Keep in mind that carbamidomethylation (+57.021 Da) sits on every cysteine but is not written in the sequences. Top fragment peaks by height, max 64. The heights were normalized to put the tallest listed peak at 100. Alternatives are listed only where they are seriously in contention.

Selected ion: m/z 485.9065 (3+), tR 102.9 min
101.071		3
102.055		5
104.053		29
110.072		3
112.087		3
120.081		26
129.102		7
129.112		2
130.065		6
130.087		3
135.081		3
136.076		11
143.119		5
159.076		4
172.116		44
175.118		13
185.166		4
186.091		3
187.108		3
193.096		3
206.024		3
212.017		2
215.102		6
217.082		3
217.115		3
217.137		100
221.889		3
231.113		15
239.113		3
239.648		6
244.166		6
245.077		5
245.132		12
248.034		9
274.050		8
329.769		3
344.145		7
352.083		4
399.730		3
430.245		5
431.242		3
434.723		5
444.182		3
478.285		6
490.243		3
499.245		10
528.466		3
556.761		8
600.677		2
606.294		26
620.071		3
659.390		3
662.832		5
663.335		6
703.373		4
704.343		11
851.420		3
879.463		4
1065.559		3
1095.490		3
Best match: MIVDEFGADRFR 0.99
Mods: none | Formula: C64H98N18O19S | Error: +0.0 ppm | Matched intensity: 62% | From protein: S-adenosyl-methyltransferase mraW-like protein (LtaPh_2314700, A0A640KHI7) | Species: Leishmania tarentolae
Annotated peaks: imm E (102.055), imm M (104.053), imm R-NH3 (112.087), imm F (120.081), imm R (129.112), y1 (175.118), VD-CO internal (187.108), VD internal (215.102), DE-CO internal (217.082), a2 (217.137), y3(2+) (239.648), DE internal (245.077), b2 (245.132), VDE internal (344.145), y7(2+) (434.723), y3 (478.285), y8-H2O(2+) (490.243), y8(2+) (499.245), y9(2+) (556.761), y10(2+) (606.294), y11(2+) (662.832), y11(2+) iso1 (663.335), y6-H2O (703.373), y6-NH3 (704.343), y7-NH3 (851.420), y9-NH3 (1095.490)

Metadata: Species listed for the study: Leishmania tarentolae and Trypanosoma cruzi cruzi. Proteolysis was carried out with trypsin. The mass spectrometer used was Q Exactive, with HCD as the fragmentation method.